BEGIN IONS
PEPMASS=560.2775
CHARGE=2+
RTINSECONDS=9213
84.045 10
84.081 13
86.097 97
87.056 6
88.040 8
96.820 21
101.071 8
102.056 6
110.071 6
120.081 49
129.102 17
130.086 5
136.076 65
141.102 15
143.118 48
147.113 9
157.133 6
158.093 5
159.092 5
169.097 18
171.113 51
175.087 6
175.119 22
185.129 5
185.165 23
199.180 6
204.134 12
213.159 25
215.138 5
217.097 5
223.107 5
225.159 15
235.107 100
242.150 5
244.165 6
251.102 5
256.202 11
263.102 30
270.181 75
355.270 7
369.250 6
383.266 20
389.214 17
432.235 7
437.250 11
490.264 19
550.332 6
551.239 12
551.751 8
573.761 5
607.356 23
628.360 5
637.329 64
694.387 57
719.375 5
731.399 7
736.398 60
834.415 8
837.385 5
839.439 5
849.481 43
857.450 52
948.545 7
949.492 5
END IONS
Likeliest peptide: DFYSGLVYR
Confidence in the match: very strong
Lower-ranked matches: n/a
PTMs: none; Elemental formula: C53H74N12O15; Neutral mass: 1118.540 Da
Ions assigned: 86.097 (Imm-L/I) | 88.040 (a1) | 120.081 (Imm-F) | 136.076 (Imm-Y) | 143.118 (int. GL-CO) | 158.093 (y1-NH3) | 171.113 (int. GL) | 175.119 (y1) | 185.165 (int. LV-CO) | 213.159 (int. LV) | 223.107 (int. YS-CO) | 235.107 (a2) | 251.102 (int. YS) | 263.102 (b2) | 270.181 (int. GLV) | 437.250 (y3) | 550.332 (y4) | 607.356 (y5) | 694.387 (y6) | 839.439 (y7-H2O) | 857.450 (y7)

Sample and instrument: Sample details: organism: Synechococcus; treatment: uninfected. Digestion protease: trypsin. Peptides were fragmented with HCD and the spectra were recorded on Q Exactive.